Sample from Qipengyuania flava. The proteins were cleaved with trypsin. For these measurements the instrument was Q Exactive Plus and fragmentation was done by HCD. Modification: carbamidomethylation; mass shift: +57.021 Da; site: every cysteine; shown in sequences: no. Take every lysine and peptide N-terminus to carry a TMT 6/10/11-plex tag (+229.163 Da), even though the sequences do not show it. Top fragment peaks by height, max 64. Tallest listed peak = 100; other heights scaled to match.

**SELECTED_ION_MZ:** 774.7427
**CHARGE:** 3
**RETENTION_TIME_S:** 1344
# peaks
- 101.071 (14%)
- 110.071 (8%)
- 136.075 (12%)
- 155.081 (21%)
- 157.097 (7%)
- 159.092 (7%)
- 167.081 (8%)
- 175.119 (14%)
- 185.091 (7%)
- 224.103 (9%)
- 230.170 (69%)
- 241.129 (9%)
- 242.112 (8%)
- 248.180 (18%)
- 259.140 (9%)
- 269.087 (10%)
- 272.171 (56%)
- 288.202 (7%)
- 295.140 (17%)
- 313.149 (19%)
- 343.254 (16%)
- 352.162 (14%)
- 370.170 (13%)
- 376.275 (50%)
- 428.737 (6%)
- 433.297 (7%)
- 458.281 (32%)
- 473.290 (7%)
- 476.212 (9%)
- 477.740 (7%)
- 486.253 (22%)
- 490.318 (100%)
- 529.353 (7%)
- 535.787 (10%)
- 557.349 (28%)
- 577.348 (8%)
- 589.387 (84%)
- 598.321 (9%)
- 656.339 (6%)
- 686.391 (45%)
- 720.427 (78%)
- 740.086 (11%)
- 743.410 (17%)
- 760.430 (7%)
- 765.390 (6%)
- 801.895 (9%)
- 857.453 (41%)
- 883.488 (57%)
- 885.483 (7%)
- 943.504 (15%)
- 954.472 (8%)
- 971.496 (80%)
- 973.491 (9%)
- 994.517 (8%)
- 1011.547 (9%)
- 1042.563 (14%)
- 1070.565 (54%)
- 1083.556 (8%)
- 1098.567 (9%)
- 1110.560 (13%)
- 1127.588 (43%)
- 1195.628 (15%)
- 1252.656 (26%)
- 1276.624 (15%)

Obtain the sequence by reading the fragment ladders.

A precursor at m/z 774.7427 with charge 3+ means a neutral mass of 2321.206 Da.

y series (read from the C-terminus; start 19.018, water plus a proton):
y1 376.275: +357.257 = K(+229.16)
y2 490.318: +114.043 = N
y3 589.387: +99.069 = V
y4 720.427: +131.040 = M
y5 883.488: +163.061 = Y
y6 1011.547: +128.059 = Q
y8 1195.628: +184.081 = possibly P + S (order not shown)
y9 1252.656: +57.028 = G
From: last y ion; to: whole peptide (MH+); difference: 1069.56 = residues left unassigned

b-ion series, N-terminus onward, starting at 1.007 (a proton):
b1 343.254: +342.247 = L/I with the terminal +229.16
b2 458.281: +115.027 = D
b3 557.349: +99.068 = V
b4 686.391: +129.042 = E
b5 743.410: +57.019 = G
b6 857.453: +114.043 = N
b7 971.496: +114.043 = N
b8 1070.565: +99.069 = V
b9 1127.588: +57.023 = G

Reading, N- to C-terminus: LDVEGNNVG<gap 184.081>QYMVNK (unresolved stretches are given as masses). Mass does not tell L from I, so L stands for either.

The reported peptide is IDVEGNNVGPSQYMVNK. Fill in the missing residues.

PS weighs 184.085, for the gap of 184.081.
Whole peptide: calculated 2321.209 Da, measured 2321.206.

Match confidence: high
Marked peaks:
101.071  immonium Q
136.075  immonium Y
155.081  int. GP
157.097  int. VG
167.081  int. PS-H2O
185.091  int. PS
224.103  int. GPS-H2O
230.170  cleaved tag
242.112  int. GPS
295.140  int. PSQ-H2O
313.149  int. PSQ
343.254  b1
370.170  int. GPSQ
376.275  y1
458.281  b2
473.290  y2-NH3
476.212  int. PSQY
490.318  y2
529.353  a3
557.349  b3
589.387  y3
598.321  y8²⁺
686.391  b4
720.427  y4
743.410  b5
857.453  b6
883.488  y5
943.504  a7
954.472  b7-NH3
971.496  b7
994.517  y6-NH3
1011.547  y6
1070.565  b8
1110.560  b9-NH3
1127.588  b9
1195.628  y8
1252.656  y9